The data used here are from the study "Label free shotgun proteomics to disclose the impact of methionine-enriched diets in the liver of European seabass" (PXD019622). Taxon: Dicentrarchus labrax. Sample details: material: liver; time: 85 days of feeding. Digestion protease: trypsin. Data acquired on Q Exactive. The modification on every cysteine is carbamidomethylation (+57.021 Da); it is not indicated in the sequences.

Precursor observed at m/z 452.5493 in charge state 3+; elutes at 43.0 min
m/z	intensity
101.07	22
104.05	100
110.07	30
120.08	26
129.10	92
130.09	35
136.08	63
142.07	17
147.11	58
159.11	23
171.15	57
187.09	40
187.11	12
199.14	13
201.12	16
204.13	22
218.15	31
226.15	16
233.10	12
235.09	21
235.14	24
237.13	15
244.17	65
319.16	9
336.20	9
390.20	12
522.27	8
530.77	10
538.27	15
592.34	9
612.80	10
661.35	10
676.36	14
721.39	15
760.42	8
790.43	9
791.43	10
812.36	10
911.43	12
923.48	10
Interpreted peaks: [(147.11, "y_1 +K"), (218.15, "y_2 +A"), (592.34, "y_5 +NFL"), (721.39, "y_6 +E"), (612.80, "y_10 2+"), (129.10, "y_1-H2O"), (130.09, "y_1-NH3"), (201.12, "y_2-NH3"), (538.27, "y_9-H2O 2+"), (235.09, "a_2"), (104.05, "imm. M"), (120.08, "imm. F")]
Peptide candidates:
  MMEDKENFLAK [very high]
Modifications: none | Formula: C58H94N14O19S2 | Error: -0.0 ppm | Backbone bonds with an ion: 5 of 10 | Neutral mass: 1354.626 Da | Order not fixed by the main ion series: M2-K5, N7-L9
Further peaks fit a co-eluting peptide: VVVHYVGTLADGK [z=3] - b_2 199.14, y_2 204.13, y_3 319.16, y_4 390.20, y_7 661.35, y_8 760.42, y_9 923.48